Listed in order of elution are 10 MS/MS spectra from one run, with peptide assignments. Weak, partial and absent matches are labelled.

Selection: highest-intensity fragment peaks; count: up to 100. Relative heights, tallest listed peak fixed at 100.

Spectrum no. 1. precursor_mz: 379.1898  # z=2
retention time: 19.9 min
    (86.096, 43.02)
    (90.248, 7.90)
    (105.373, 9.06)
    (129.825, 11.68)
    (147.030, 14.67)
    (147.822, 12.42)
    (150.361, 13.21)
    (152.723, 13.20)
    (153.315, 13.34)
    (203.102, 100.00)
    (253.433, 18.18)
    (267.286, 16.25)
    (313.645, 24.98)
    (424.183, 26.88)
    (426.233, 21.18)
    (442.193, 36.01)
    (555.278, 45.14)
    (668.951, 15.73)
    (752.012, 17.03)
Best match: unknown

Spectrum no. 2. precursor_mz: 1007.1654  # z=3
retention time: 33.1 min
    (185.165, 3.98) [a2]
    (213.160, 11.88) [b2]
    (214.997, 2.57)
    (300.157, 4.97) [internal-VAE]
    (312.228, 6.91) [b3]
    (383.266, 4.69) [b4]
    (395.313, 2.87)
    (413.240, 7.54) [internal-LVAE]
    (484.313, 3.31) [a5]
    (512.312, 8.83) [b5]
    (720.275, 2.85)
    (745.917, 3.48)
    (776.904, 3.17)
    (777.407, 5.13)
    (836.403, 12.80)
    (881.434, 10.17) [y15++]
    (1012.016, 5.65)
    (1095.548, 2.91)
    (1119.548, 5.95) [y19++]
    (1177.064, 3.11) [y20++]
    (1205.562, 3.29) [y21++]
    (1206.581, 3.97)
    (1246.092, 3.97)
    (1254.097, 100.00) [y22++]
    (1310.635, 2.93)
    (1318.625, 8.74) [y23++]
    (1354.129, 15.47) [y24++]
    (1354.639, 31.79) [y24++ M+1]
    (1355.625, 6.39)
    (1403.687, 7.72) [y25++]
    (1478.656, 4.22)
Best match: VLVAEPGDSEFLPGERVESQQYAEVNR isolated at M+1 (very likely, 90%)
Calculated mass: 3017.4730 Da

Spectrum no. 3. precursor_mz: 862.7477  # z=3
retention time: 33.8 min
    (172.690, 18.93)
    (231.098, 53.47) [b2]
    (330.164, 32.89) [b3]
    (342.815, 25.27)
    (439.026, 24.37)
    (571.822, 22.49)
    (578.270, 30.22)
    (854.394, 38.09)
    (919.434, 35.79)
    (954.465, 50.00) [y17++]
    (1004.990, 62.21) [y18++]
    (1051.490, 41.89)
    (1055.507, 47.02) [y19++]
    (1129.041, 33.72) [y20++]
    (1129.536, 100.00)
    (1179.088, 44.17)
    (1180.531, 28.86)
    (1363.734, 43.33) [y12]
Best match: TEVFTTADDN[Deamidated]QPSVEIHVLQGER (toss-up, 45%); TEVFTTADDNQ[Deamidated]PSVEIHVLQGER (toss-up, 45%)
Localization is not certain.

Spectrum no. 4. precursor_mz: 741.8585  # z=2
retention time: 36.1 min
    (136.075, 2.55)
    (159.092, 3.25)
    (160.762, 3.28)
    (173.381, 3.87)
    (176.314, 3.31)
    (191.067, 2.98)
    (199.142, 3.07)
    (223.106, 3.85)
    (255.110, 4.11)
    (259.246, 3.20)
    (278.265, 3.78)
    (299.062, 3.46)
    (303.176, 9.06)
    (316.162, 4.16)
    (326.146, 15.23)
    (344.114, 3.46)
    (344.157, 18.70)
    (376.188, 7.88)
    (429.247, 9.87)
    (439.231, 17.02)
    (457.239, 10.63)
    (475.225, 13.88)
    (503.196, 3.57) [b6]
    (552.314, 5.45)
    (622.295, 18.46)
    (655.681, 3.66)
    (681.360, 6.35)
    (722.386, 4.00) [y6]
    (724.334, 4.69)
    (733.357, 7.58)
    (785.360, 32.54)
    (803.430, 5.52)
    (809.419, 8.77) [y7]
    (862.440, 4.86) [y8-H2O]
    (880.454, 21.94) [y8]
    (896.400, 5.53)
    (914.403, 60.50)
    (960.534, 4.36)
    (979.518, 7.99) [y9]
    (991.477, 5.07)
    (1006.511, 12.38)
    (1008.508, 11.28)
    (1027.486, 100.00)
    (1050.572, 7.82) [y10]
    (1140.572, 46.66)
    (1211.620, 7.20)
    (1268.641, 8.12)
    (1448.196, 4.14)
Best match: GGMGEAVASSIEAFR isolated at M+1 (very likely, 90%)
Calculated mass: 1480.6980 Da

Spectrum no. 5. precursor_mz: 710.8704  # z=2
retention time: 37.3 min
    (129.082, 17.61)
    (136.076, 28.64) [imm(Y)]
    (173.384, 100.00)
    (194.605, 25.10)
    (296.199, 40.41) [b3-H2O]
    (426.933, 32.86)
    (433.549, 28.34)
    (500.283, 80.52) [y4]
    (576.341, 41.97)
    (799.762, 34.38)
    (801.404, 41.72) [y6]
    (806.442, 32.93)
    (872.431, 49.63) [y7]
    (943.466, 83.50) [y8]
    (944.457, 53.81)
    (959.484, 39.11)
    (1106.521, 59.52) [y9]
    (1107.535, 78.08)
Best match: LTVYAAWDPIDR isolated at M+1 (very likely, 90%)
Calculated mass: 1418.7194 Da

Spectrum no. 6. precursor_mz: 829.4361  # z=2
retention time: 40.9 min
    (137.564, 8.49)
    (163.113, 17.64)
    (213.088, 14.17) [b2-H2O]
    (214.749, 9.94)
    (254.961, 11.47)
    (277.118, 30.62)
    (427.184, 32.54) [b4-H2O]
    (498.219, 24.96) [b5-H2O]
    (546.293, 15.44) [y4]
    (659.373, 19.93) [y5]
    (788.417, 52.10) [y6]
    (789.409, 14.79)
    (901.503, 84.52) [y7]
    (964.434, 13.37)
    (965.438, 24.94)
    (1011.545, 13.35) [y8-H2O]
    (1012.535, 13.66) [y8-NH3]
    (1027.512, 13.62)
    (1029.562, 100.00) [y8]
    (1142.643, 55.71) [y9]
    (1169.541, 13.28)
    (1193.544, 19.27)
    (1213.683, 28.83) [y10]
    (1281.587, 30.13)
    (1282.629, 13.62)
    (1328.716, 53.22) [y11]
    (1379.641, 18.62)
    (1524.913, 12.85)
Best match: Q[Deamidated]TVDALQLEIQ[Deamidated]ELR (near certain, 99%)
Calculated mass: 1656.8570 Da | Precursor mass error: +0.4 ppm

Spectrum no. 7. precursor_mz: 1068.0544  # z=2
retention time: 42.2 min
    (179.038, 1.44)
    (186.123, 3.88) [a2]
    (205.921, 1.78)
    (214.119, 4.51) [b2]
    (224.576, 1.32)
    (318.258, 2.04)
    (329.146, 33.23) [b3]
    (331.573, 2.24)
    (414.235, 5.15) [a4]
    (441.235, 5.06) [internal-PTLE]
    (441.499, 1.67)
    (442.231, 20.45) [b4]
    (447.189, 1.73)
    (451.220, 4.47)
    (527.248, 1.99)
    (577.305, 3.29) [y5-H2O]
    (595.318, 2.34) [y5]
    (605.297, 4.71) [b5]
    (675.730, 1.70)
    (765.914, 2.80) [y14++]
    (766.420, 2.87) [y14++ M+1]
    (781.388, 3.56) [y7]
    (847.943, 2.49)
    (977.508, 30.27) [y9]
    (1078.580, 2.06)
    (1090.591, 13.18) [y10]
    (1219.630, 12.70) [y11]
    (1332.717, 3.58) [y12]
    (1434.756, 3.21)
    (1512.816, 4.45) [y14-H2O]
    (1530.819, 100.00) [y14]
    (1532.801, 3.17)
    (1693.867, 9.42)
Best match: [Carbamidomethyl]-GVDLYPTLELPVGETATFR (likely, 70%)

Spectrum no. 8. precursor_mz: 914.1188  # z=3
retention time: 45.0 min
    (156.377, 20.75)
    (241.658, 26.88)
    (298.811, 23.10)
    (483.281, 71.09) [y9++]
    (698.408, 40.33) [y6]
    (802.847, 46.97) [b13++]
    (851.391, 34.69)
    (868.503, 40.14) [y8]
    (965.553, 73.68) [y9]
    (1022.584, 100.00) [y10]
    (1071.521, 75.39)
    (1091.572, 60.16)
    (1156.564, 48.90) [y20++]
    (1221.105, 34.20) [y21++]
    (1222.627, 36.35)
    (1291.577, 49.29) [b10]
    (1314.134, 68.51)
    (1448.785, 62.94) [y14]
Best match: IGQEMDWFHFPSEIGPGLAVFHPK isolated at M+1 (very likely, 90%)
Calculated mass: 2738.3315 Da

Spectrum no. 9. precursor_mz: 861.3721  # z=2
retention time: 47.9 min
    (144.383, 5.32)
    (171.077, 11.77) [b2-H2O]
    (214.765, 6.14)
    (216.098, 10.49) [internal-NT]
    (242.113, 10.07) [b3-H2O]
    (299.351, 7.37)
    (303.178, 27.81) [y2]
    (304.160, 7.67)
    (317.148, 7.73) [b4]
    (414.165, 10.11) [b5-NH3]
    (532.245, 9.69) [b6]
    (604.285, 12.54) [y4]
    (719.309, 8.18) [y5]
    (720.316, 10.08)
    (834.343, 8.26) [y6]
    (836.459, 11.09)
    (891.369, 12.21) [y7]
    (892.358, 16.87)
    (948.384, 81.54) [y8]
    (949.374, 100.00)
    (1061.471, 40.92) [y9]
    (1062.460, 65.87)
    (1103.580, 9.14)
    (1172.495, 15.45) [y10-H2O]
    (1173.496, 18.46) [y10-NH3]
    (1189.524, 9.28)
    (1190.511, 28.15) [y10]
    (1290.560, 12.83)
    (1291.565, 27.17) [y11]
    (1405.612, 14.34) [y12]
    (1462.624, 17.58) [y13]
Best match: STAGNTQ[Deamidated]LGGDDWDQR (very likely, 85%)
Calculated mass: 1720.7289 Da | Precursor mass error: +0.5 ppm

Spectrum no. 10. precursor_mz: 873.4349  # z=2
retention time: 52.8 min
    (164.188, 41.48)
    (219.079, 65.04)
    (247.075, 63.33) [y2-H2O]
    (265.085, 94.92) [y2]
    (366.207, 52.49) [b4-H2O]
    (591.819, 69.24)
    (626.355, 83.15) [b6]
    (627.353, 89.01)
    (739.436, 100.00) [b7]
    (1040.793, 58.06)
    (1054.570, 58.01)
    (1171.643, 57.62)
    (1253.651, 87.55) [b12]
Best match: QALAEIISQVEALDMD (very likely, 90%)
Calculated mass: 1744.8553 Da | Precursor mass error: -0.0 ppm

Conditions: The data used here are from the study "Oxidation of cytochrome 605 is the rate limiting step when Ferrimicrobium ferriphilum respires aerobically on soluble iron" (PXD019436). Material from Ferrimicrobium acidiphilum DSM 19497 was analysed. Recorded for this sample: strain: DSM 19497; material: cells. The sample was digested using trypsin. The mass spectrometer used was Orbitrap Fusion, with HCD as the fragmentation method.